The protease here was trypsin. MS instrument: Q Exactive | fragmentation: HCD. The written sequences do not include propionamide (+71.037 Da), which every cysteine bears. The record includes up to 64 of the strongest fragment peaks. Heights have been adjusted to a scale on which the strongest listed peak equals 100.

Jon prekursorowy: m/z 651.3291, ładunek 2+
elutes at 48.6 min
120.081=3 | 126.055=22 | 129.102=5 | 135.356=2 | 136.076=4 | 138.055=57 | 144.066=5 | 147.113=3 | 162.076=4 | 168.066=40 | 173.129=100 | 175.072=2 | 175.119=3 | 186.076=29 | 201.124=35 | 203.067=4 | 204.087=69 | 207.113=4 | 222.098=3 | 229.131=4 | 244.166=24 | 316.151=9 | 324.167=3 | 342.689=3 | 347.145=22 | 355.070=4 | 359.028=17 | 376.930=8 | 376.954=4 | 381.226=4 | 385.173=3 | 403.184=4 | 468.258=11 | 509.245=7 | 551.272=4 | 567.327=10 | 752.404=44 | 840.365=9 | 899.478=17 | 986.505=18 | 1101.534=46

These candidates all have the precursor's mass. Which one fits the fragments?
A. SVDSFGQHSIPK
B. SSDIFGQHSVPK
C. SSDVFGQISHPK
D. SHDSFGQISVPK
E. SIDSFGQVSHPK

SIDSFGQVSHPK, listed as E. Matched b and y ion counts: 2 for A, 7 for B, 5 for C, 2 for D and 13 for E.

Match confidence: 0.99
Ions assigned:
120.081,imm(F)
129.102,y1-H2O+
147.113,y1+
173.129,a2+
175.072,DS-CO internal
201.124,b2+
203.067,DS internal
244.166,y2+
316.151,b3+
324.167,VSH internal
381.226,y3+
385.173,b4-H2O+
403.184,b4+
468.258,y4+
551.272,y10++
567.327,y5+
752.404,y7+
899.478,y8+
986.505,y9+
1101.534,y10+